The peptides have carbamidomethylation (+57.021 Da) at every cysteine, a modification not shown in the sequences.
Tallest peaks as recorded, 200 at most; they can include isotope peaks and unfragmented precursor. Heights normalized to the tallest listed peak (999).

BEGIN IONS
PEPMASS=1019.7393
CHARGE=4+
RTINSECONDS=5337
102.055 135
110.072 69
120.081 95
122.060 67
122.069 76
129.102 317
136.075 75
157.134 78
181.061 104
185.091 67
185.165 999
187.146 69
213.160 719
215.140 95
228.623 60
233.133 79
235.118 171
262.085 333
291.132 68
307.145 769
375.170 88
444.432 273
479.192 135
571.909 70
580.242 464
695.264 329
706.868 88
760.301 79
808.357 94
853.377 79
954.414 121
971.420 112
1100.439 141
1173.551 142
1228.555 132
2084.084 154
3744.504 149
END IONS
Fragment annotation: 307.145 y2, 479.192 y4, 580.242 y5, 695.264 y6, 808.357 y7, 971.420 y8, 1228.555 y10, 213.160 b2, 706.868 b13^2, 129.102 y1-H2O, 185.165 a2, 187.146 int(IT-CO), 215.140 int(IT), 235.118 int(PH), 262.085 int(NM[Oxidation]), 375.170 int(LNM[Oxidation]), 102.055 immonium E, 110.072 immonium H, 120.081 immonium F, 136.075 immonium Y
Proposed peptide: VIITPHVGSYTDEAALNM[Oxidation]IETTFDNVKEYLDTGDCK (very likely)
Formula: C177H275N43O63S2
Calculated mass: 4074.9078 Da
Precursor error: +5.0 ppm
Backbone bonds with an ion: 9 of 35
From protein: D-lactate dehydrogenase (HMPREF9195_01426, A0AA87NM46)
Position in protein: 292-327
Precursor neutral mass: 4074.928 Da
Stretches of unproven order: V1-I2, I3-E13, A14-V26, K27-E28, G33-D34, C35-K36

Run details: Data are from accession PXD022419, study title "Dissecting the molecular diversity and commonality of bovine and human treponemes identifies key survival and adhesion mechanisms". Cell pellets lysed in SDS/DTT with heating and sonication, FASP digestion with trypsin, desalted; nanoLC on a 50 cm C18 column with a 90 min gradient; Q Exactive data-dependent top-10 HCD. Recorded for this sample: material: cell pellet. Protease: trypsin. The measurements were made on Q Exactive.